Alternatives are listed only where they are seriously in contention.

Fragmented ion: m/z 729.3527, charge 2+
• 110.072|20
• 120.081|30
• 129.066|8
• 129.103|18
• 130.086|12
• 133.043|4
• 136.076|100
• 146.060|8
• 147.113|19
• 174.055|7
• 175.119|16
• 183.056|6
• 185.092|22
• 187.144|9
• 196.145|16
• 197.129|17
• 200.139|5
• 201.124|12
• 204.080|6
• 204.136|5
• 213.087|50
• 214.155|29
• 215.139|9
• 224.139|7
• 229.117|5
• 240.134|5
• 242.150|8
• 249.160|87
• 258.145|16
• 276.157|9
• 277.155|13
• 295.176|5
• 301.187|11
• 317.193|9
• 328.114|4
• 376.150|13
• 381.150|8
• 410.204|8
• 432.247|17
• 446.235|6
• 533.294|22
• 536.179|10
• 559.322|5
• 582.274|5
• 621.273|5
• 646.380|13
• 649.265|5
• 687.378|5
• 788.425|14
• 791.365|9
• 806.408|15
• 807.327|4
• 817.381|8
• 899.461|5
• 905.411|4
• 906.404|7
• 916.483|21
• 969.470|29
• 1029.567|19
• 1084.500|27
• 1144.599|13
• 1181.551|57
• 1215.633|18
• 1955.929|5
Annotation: 147.113 y1, 276.157 y2, 432.247 y4, 533.294 y5, 646.380 y6, 806.408 y7, 969.470 y8, 1084.500 y9, 1181.551 y10, 277.155 b2, 129.103 y1-H2O, 130.086 y1-NH3, 258.145 y2-H2O, 582.274 y10-H2O 2+, 249.160 a2, 185.092 int(PD-CO), 187.144 int(LT-CO), 197.129 int(LT-H2O), 201.124 int(VE-CO), 213.087 int(PD), 215.139 int(LT), 229.117 int(VE), 376.150 int(PDY), 536.179 int(PDYC[Carbamidomethyl]), 649.265 int(PDYC[Carbamidomethyl]L), 133.043 Imm-C(cam), 136.076 Imm-Y
Possible peptides:
- YIPDYC[Carbamidomethyl]LTGVEK, probability 0.99
PTMs: carbamidomethylation on C6; Chemical formula: C66H100N14O21S; Calculated monoisotopic mass: 1456.6908 Da; Intensity explained: 63%; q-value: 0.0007; Neutral mass: 1456.691 Da; Specificity: one end was not made by the enzyme

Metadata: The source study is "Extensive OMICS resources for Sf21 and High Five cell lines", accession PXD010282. Organisms in this study: Spodoptera frugiperda and Trichoplusia ni. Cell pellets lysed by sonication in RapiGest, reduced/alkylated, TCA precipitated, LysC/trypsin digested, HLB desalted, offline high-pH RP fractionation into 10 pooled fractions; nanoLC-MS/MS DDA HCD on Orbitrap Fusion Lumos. Sample conditions: strain: Sf21; material: cells; extract: tryptic peptides, high pH reversed-phase prefractionated; method: MaxQuant Andromeda peak list, HCD FTMS. The proteins had been digested by trypsin. Fragment peaks have been charge-reduced to 1+ wherever their charge could be determined.